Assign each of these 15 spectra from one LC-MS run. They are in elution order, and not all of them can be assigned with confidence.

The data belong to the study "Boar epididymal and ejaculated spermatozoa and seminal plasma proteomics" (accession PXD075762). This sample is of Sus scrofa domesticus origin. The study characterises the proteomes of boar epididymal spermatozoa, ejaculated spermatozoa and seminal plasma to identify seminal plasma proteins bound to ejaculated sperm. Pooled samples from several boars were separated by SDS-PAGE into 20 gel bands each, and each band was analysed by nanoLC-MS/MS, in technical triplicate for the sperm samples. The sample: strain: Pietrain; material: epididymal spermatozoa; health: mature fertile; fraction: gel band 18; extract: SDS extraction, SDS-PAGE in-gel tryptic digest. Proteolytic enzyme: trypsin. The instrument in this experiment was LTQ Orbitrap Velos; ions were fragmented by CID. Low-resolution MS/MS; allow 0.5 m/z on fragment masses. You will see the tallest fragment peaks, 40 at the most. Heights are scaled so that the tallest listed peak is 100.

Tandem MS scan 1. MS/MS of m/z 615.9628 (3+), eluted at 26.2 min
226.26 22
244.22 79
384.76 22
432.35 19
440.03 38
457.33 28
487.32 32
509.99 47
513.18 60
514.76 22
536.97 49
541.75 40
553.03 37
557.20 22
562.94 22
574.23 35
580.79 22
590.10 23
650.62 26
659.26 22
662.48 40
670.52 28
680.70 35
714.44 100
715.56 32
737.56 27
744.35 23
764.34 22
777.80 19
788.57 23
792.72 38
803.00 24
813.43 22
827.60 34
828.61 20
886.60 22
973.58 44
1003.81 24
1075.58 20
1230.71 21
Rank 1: KISGENDNC(cam)LVQQDPK with an M+1 precursor (0.15); alternatively KISGEN(deam)DNC(cam)LVQQDPK (0.10); alternatively KISGENDN(deam)C(cam)LVQQDPK (0.10); alternatively KISGENDNC(cam)LVQ(deam)QDPK (0.05); alternatively something unlisted (0.60)
Neutral mass: 1844.867 Da (M+1 peak)
Ion assignments for the first candidate: 226.26 = y2-H2O | 244.22 = y2 | 487.32 = y4 | 509.99 = b9 2+ | 557.20 = b10-H2O 2+ | 714.44 = y6 | 715.56 = y6 iso1 | 744.35 = b7 | 827.60 = y7 | 828.61 = y7 iso1 | 1230.71 = b11

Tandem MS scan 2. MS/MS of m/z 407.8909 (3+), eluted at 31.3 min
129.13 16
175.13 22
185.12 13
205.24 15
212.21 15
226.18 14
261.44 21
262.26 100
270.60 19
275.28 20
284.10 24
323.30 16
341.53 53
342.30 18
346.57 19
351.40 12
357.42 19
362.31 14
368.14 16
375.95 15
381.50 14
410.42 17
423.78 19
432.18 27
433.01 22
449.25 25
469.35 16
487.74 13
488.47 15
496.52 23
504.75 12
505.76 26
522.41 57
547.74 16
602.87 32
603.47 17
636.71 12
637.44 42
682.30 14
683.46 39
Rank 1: QTQ(deam)KVNLFSR (0.45); alternatively QTQKVN(deam)LFSR (0.35); alternatively Q(deam)TQKVNLFSR (0.15)
Same sequence; the site is what is uncertain.
Neutral mass: 1220.651 Da
Ion assignments for the first candidate: 175.13 = y1 | 205.24 = y3 2+ | 212.21 = b2-H2O | 262.26 = y2 | 368.14 = y6 2+ | 469.35 = b4-H2O | 522.41 = y4 | 547.74 = y9 2+

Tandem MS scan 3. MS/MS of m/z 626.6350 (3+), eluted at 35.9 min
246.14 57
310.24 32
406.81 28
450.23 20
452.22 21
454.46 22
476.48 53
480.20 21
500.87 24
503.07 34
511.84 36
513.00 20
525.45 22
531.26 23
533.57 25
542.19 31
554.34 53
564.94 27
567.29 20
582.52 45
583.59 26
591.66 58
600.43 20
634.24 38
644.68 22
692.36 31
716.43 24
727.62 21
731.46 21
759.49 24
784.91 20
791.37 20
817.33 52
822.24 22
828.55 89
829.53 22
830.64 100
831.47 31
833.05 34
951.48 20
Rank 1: AM(diox)DNMTVRVPEAVADAR (0.70); alternatively AMDNM(diox)TVRVPEAVADAR (0.15); alternatively something unlisted (0.15)
Same sequence; the site is what is uncertain.
Neutral mass: 1876.883 Da
Ion assignments for the first candidate: 246.14 = y2 | 476.48 = b8 2+ | 531.26 = y5 | 542.19 = y10 2+ | 591.66 = y11 2+ | 731.46 = y7 | 759.49 = b14 2+ | 817.33 = b15 2+ | 822.24 = y15 2+ | 828.55 = y8 | 829.53 = y8 iso1 | 951.48 = b8

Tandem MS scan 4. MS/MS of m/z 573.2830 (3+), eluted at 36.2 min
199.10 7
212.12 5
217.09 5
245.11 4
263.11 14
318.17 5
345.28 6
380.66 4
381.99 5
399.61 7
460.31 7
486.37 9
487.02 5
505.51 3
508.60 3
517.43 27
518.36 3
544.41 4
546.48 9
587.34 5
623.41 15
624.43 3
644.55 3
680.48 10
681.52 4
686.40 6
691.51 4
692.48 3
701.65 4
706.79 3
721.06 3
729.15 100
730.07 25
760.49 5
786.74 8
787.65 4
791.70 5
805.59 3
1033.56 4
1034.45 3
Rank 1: QHSNSNM(ox)VIM(ox)LIGNK (0.30); alternatively something unlisted (0.70)
Neutral mass: 1716.827 Da
Ion assignments: 318.17 = y3 | 517.43 = y9-NH3 2+ | 544.41 = y5 | 644.55 = b11 2+ | 691.51 = y6 | 729.15 = b13 2+ | 786.74 = b14 2+ or y14-H2O 2+ | 1033.56 = y9-NH3 | 1034.45 = y9-NH3 iso1

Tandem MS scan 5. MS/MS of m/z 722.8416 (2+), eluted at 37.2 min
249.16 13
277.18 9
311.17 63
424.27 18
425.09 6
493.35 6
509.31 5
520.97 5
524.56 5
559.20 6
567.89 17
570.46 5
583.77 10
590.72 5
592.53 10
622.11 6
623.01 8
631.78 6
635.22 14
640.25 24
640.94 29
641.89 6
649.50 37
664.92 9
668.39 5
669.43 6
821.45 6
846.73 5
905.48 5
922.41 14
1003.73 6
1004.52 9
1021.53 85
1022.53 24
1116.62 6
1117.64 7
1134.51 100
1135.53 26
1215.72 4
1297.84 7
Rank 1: ASNYRN(deam)NTVLYE (0.40); alternatively ASNYRNN(deam)TVLYE (0.35); alternatively ASN(deam)YRNNTVLYE (0.20)
Same sequence; the site is what is uncertain.
Neutral mass: 1443.669 Da
Ion assignments for the first candidate: 311.17 = y2 | 424.27 = y3 | 425.09 = y3 iso1 | 567.89 = b10 2+ | 592.53 = b5 | 649.50 = b11 2+ | 821.45 = b7 | 905.48 = b8-NH3 | 922.41 = b8 | 1004.52 = b9-NH3 | 1021.53 = b9 | 1022.53 = b9 iso1 | 1116.62 = b10-H2O | 1117.64 = b10-NH3 | 1134.51 = b10 | 1135.53 = b10 iso1 | 1297.84 = b11

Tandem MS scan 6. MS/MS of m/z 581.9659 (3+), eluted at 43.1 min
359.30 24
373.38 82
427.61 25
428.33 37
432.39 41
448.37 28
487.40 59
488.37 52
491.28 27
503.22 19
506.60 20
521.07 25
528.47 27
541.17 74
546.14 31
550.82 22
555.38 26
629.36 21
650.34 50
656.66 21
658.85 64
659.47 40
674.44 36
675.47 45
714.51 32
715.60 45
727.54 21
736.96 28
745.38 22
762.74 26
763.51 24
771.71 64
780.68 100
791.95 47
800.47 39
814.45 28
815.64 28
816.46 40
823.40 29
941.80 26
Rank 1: IAQDPKGLGTW(ox)EAWR (0.45); alternatively IAQDPKGLGTWEAW(ox)R (0.15); alternatively something unlisted (0.40)
Same sequence; the site is what is uncertain.
Neutral mass: 1742.876 Da
Ion assignments for the first candidate: 428.33 = b4 | 432.39 = y3 | 491.28 = b10 2+ | 521.07 = y13 3+ | 546.14 = y9 2+ | 658.85 = y11 2+ | 745.38 = y5-H2O | 780.68 = y13 2+ | 823.40 = b8

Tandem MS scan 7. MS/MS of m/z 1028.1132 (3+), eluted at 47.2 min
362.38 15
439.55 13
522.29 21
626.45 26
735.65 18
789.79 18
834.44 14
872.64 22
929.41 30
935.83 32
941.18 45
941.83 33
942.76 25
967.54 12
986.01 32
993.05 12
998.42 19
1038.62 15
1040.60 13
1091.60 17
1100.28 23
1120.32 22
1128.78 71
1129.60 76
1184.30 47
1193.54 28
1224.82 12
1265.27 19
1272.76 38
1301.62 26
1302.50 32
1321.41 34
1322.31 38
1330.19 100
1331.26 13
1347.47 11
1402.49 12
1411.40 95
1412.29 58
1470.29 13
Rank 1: FIYGGC(cam)QGN(deam)NNNFQSENVC(cam)KDIC(cam)SQK (0.20); alternatively FIYGGC(cam)QGNNNNFQ(deam)SENVC(cam)KDIC(cam)SQK (0.15); alternatively FIYGGC(cam)QGNNNNFQSEN(deam)VC(cam)KDIC(cam)SQK (0.15); alternatively FIYGGC(cam)QGNN(deam)NNFQSENVC(cam)KDIC(cam)SQK (0.10); alternatively something unlisted (0.40)
Same sequence; the site is what is uncertain.
Neutral mass: 3081.318 Da
Ion assignments for the first candidate: 362.38 = y3 | 522.29 = y4 | 626.45 = y10 2+ | 929.41 = y15 2+ | 941.83 = y24 3+ | 986.01 = y16 2+ | 998.42 = b9 | 1038.62 = y8 | 1091.60 = y18-H2O 2+ | 1100.28 = y18 2+ | 1128.78 = y19 2+ | 1224.82 = b21 2+ | 1301.62 = y22 2+ | 1330.19 = y23 2+ | 1411.40 = y24 2+

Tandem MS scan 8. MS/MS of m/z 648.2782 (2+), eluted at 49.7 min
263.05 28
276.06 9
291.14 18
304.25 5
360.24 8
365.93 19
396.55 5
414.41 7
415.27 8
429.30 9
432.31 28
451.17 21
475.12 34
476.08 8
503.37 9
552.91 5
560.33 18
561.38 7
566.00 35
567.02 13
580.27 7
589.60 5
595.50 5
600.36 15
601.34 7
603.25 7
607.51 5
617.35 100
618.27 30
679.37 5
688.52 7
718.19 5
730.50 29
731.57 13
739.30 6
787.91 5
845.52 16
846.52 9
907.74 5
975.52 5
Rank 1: C(pyrocam)FC(cam)DLGKQER (0.75); alternatively something unlisted (0.25)
Neutral mass: 1294.542 Da
Ion assignments: 263.05 = a2 | 291.14 = b2 | 304.25 = y2 | 365.93 = y6 2+ | 415.27 = y3-NH3 | 432.31 = y3 | 451.17 = b3 | 503.37 = y8 2+ | 560.33 = y4 | 561.38 = y4 iso1 | 566.00 = b4 | 567.02 = b4 iso1 | 600.36 = y5-NH3 | 601.34 = y5-NH3 iso1 | 617.35 = y5 | 618.27 = y5 iso1 | 679.37 = b5 | 718.19 = b6-H2O | 730.50 = y6 | 731.57 = y6 iso1 | 845.52 = y7 | 846.52 = y7 iso1 | 975.52 = b8-NH3

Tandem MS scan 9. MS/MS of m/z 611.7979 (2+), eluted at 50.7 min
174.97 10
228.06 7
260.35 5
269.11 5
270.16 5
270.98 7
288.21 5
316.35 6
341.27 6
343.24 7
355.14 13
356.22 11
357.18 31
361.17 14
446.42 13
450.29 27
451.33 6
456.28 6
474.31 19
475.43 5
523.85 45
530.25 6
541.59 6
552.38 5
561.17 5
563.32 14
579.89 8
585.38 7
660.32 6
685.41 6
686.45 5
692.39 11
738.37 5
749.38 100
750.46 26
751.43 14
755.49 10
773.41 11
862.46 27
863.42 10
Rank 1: TGW(ox)IGELGAM(ox)R (0.75); alternatively something unlisted (0.25)
Neutral mass: 1221.581 Da
Ion assignments: 343.24 = b3-H2O | 361.17 = b3 | 450.29 = y4 | 451.33 = y4 iso1 | 456.28 = b4-H2O | 474.31 = b4 | 475.43 = b4 iso1 | 523.85 = y9-H2O 2+ | 563.32 = y5 | 660.32 = b6 | 692.39 = y6 | 749.38 = y7 | 750.46 = y7 iso1 | 755.49 = b7-H2O | 773.41 = b7 | 862.46 = y8 | 863.42 = y8 iso1

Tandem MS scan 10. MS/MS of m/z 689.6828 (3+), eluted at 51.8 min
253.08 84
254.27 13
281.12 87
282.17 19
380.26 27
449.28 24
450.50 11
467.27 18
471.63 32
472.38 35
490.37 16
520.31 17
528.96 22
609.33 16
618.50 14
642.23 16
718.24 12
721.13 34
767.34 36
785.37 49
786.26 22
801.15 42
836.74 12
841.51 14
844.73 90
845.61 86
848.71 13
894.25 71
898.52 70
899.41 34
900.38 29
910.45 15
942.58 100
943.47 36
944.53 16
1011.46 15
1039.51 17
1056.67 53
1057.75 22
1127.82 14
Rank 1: C(pyrocam)HVSC(cam)SALLNPNLKETIK (0.75); alternatively something unlisted (0.25)
Neutral mass: 2066.027 Da
Ion assignments: 253.08 = a2 | 281.12 = b2 | 380.26 = b3 | 449.28 = b4-H2O | 467.27 = b4 | 490.37 = y4 | 528.96 = y9 2+ | 609.33 = b5-H2O | 618.50 = y5 | 642.23 = y11 2+ or y17 3+ | 721.13 = y13 2+ | 767.34 = b7-H2O | 785.37 = b7 | 786.26 = b7 iso1 | 801.15 = y14 2+ | 844.73 = y15 2+ | 845.61 = y7 | 894.25 = y16 2+ | 898.52 = b8 | 899.41 = b8 iso1 | 942.58 = y8 | 943.47 = y8 iso1 | 1011.46 = b9 | 1056.67 = y9 | 1057.75 = y9 iso1

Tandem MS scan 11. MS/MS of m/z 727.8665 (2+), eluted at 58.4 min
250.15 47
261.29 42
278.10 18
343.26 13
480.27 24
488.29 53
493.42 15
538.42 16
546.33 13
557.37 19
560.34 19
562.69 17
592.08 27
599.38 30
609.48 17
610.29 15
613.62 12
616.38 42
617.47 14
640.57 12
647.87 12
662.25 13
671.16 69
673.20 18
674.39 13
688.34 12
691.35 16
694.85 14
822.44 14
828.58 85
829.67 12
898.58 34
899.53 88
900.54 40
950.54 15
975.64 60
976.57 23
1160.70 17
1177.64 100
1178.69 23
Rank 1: NYN(deam)SFVLQNLNK (0.95)
Backbone bonds with an ion: 7 of 11 | Neutral mass: 1453.718 Da
Ion assignments: 250.15 = a2 | 261.29 = y2 | 278.10 = b2 | 480.27 = b4 | 488.29 = y4 | 599.38 = y5-NH3 or a5 | 616.38 = y5 | 617.47 = y5 iso1 | 671.16 = y11 2+ | 822.44 = b7-NH3 | 828.58 = y7 | 829.67 = y7 iso1 | 950.54 = b8-NH3 | 975.64 = y8 | 976.57 = y8 iso1 | 1160.70 = y10-NH3 | 1177.64 = y10 | 1178.69 = y10 iso1

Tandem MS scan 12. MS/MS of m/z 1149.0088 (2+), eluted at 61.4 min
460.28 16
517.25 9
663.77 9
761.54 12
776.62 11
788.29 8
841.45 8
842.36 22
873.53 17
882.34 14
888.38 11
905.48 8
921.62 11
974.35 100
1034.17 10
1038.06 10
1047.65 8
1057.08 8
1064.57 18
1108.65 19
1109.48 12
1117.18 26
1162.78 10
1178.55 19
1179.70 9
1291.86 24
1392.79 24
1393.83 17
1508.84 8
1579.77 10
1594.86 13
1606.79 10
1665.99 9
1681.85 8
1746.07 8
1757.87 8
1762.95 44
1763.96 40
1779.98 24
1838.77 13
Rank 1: GM(ox)GAW(ox)PSWTLNC(cam)QNSDTLAR (0.35); alternatively something unlisted (0.65)
Neutral mass: 2296.003 Da
Ion assignments: 460.28 = y4 | 517.25 = b5-H2O | 776.62 = y7 | 882.34 = y15 2+ | 905.48 = b8 | 974.35 = y16-H2O 2+ | 1038.06 = y18-H2O 2+ | 1047.65 = y9-NH3 | 1064.57 = y9 | 1178.55 = y10 | 1179.70 = y10 iso1 | 1291.86 = y11 | 1392.79 = y12 | 1665.99 = y14 | 1746.07 = y15-NH3 | 1762.95 = y15 | 1763.96 = y15 iso1

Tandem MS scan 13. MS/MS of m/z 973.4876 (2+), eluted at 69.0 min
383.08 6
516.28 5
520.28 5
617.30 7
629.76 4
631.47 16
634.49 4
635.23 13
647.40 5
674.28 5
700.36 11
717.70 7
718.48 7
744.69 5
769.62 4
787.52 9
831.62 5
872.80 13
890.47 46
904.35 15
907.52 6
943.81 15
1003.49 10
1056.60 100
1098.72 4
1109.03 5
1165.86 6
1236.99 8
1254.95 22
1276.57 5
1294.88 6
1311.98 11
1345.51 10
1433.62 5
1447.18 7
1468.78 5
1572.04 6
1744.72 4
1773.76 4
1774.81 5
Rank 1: RPSAFPLSSLPTGPYDSPG (0.90)
Backbone bonds with an ion: 6 of 18 | Neutral mass: 1944.961 Da | Specificity: one end was not made by the enzyme
Ion assignments: 520.28 = y5-H2O | 617.30 = y6-H2O | 635.23 = y6 | 674.28 = y7-H2O | 769.62 = b7 | 890.47 = y9 | 943.81 = b9 | 1003.49 = y10 | 1056.60 = b10 | 1236.99 = b12-H2O | 1254.95 = b12 | 1294.88 = b13-NH3 | 1311.98 = b13 | 1572.04 = b15

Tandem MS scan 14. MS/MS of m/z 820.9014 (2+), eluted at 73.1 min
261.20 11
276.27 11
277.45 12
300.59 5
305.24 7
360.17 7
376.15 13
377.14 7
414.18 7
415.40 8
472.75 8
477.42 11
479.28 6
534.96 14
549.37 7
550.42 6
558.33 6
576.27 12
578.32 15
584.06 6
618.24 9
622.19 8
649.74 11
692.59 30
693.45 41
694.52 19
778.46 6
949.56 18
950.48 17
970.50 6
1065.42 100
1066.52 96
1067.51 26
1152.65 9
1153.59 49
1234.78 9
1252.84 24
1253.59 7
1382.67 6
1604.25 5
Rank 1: LFEVSPFEPW(diox)TTR (0.90)
Backbone bonds with an ion: 5 of 12 | Neutral mass: 1639.788 Da
Ion assignments: 261.20 = b2 | 276.27 = y2 | 360.17 = y3-NH3 | 558.33 = b5-H2O | 576.27 = b5 | 578.32 = y4-NH3 | 692.59 = y5 | 949.56 = b8 | 1065.42 = y8 | 1152.65 = y9

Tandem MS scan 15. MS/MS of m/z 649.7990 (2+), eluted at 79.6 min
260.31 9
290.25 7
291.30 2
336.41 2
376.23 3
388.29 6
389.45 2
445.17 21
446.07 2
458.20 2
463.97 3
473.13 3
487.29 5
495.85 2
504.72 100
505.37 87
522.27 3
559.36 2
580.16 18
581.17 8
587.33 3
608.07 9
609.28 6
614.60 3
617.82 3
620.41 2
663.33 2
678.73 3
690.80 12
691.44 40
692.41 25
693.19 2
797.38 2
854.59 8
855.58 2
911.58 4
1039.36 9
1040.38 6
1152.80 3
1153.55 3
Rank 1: C(pyrocam)FPGYGM(ox)NILK (0.75); alternatively something unlisted (0.25)
Neutral mass: 1297.583 Da
Ion assignments: 260.31 = y2 | 388.29 = b3 | 445.17 = b4 | 446.07 = b4 iso1 | 487.29 = y4 | 504.72 = y9 2+ | 580.16 = a5 | 608.07 = b5 | 691.44 = y6 | 854.59 = y7 | 855.58 = y7 iso1 | 911.58 = y8 | 1039.36 = b9 | 1040.38 = b9 iso1 | 1152.80 = b10